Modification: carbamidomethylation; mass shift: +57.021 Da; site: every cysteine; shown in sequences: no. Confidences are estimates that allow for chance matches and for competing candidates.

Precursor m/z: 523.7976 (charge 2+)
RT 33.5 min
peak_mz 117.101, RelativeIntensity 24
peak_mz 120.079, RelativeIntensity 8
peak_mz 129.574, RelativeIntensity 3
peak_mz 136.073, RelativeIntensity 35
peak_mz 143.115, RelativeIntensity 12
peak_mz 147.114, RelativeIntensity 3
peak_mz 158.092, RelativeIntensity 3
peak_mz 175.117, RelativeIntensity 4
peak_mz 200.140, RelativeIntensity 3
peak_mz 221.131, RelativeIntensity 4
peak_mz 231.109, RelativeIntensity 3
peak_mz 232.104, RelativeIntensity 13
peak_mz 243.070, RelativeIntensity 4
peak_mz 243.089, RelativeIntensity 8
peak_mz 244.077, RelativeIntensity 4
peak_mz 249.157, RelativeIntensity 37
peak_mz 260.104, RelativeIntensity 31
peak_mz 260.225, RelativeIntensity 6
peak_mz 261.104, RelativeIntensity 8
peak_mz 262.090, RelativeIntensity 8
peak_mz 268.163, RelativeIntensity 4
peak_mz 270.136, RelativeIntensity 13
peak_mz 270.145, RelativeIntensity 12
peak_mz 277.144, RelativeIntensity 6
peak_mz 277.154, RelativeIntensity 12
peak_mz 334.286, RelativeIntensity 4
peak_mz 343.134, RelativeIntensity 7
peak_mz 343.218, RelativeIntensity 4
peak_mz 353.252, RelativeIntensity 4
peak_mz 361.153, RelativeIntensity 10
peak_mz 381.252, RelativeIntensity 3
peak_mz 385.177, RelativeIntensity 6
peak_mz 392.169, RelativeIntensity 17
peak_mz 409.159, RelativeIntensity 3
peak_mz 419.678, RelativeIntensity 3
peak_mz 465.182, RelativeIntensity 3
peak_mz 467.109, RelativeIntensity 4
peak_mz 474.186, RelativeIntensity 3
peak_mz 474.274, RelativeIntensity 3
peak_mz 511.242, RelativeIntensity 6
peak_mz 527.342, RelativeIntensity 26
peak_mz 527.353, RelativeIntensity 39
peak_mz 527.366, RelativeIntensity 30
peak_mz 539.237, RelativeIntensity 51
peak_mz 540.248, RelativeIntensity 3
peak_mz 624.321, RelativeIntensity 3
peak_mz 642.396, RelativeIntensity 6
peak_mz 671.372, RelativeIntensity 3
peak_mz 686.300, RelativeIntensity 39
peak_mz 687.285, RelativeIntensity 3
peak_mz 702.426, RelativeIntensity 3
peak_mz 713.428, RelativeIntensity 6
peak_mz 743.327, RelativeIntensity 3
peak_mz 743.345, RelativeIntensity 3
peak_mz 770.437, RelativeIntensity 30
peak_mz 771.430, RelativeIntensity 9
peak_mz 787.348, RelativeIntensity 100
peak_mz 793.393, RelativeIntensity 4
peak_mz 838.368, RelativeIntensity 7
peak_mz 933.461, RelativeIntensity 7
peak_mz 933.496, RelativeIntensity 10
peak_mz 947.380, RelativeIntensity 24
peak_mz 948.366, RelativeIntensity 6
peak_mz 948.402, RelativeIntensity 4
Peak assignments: y1 +K at 147.11, y5 at 527.35, y6 +D at 642.40, y7 +A at 713.43, y8 +G at 770.44, y9 +Y at 933.50, b2 +LY at 277.15, a2 at 249.16, int(PGI) at 268.16, int(PGII) at 381.25, imm Y at 136.07, y8 isotope at 771.43
Sequences that fit:
  LYGADPGIIK (confident)
Calculated mass: 1045.5808 Da | Precursor error: -0.1 ppm | Neutral mass: 1045.581 Da | Residues whose order the peaks leave open: P6-I9

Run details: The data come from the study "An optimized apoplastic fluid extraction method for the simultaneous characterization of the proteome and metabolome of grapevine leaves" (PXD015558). The sample was taken from Vitis vinifera. Apoplastic fluid from vacuum-infiltrated leaves; proteins precipitated with ammonium acetate in methanol, separated by 1D gel into two fractions, in-gel trypsin digestion; nanoLC425 Eksigent coupled to a TripleTOF 6600, search against NCBI Vitis vinifera. Conditions of this sample: material: leaf apoplastic fluid; extract: apoplastic proteins, methanol/ammonium acetate precipitated, in-gel trypsin digest. Peptides were produced with trypsin as the protease. The instrument was TripleTOF 6600.